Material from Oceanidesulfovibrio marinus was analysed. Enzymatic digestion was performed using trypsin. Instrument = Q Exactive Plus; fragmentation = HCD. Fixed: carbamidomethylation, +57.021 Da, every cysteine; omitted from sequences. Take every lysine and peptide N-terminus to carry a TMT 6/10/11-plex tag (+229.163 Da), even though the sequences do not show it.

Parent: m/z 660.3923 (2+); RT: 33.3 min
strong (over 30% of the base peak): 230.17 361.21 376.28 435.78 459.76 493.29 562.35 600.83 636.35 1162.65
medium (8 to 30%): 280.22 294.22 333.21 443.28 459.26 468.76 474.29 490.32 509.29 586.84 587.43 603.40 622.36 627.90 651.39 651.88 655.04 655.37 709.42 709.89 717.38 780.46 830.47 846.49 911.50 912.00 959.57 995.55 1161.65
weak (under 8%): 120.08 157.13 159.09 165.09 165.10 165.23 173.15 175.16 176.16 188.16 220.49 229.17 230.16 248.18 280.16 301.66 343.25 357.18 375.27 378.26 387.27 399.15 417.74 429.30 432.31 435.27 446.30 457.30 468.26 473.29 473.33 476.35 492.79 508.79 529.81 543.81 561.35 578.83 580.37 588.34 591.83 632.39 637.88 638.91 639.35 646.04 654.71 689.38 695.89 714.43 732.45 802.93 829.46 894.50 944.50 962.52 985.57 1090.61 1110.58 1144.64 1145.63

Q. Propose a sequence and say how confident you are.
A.
#1 MLNELNK, probability 99%

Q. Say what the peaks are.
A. 376.28 = y1, 490.32 = y2, 603.40 = y3, 732.45 = y4, 846.49 = y5, 959.57 = y6, 361.21 = b1, 474.29 = b2, 588.34 = b3, 717.38 = b4, 830.47 = b5, 944.50 = b6, 473.29 = y2-NH3, 714.43 = y4-H2O, 829.46 = y5-NH3, 333.21 = a1, 446.30 = a2, 689.38 = a4, 651.39 = precursor-H2O++, 651.88 = precursor-NH3++, 357.18 = int. LNE, 230.17 = intact tag
Likely also present: KPADDTNAFWK/3 at m/z 660.71, with 562.35 = y2, 709.42 = y3, 780.46 = y4, 894.50 = y5, 985.57 = b5, 995.55 = y6, 1110.58 = y7